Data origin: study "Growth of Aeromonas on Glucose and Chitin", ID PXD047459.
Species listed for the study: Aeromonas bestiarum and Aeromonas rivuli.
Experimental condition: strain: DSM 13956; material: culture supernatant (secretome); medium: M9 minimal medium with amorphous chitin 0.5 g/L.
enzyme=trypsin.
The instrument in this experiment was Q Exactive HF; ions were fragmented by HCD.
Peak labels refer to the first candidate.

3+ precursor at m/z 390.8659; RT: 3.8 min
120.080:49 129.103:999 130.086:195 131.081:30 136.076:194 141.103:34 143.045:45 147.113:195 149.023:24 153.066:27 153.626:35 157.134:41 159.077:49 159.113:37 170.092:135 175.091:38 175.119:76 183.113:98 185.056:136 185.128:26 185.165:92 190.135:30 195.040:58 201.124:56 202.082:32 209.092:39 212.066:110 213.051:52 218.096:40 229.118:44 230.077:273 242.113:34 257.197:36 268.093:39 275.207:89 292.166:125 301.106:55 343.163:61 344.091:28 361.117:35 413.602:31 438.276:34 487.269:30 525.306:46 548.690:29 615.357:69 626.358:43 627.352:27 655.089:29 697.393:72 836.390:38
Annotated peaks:
- 129.103: y1-H2O
- 130.086: y1-NH3
- 136.076: immonium Y
- 147.113: y1
- 201.124: a2
- 229.118: b2
- 257.197: y2-H2O
- 275.207: y2
- 343.163: b3
- 361.117: int. DNM
- 438.276: y3
- 525.306: y4
- 626.358: y5
- 697.393: y6
Sequences that fit: {"IDNMATSYKK": 0.99}
Molecular formula: C50H83N13O17S
Calculated monoisotopic mass: 1169.5751 Da
Share of listed intensity explained: 49%
Bonds covered: 8 of 9
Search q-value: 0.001
Precursor neutral mass: 1169.576 Da
Stretches of unproven order: I1-D2